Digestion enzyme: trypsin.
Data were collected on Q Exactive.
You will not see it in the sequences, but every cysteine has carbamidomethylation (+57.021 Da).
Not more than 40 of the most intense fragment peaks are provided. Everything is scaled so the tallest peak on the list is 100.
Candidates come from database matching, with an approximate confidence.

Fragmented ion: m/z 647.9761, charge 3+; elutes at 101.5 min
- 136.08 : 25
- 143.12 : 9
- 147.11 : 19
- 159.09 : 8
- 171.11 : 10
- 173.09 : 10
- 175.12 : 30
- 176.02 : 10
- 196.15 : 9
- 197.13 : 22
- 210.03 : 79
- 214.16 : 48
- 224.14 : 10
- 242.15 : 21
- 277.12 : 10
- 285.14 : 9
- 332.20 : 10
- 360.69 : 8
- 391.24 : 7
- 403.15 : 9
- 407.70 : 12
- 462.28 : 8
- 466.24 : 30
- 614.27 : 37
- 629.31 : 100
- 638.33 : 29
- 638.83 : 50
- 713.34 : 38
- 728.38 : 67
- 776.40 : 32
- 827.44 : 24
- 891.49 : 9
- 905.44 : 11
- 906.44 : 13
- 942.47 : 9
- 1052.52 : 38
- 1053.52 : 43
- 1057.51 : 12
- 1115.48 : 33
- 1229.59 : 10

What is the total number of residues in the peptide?
Number of residues: 18.

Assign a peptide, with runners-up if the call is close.
FHSGNAVTADDVVYSFGR
Posterior probability: 0.99
Alternative assignments: none

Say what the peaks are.
136.08: imm Y, 143.12: internal AV-CO, 171.11: internal AV, 173.09: internal TA, 175.12: y1, 285.14: b2, 403.15: internal TADD, 407.70: b8++, 466.24: y4, 614.27: b6, 629.31: y5, 713.34: b7, 728.38: y6, 827.44: y7, 942.47: y8, 1057.51: y9, 1115.48: b11, 1229.59: y11

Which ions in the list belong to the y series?
y1, y4, y5, y6, y7, y8, y9 and y11.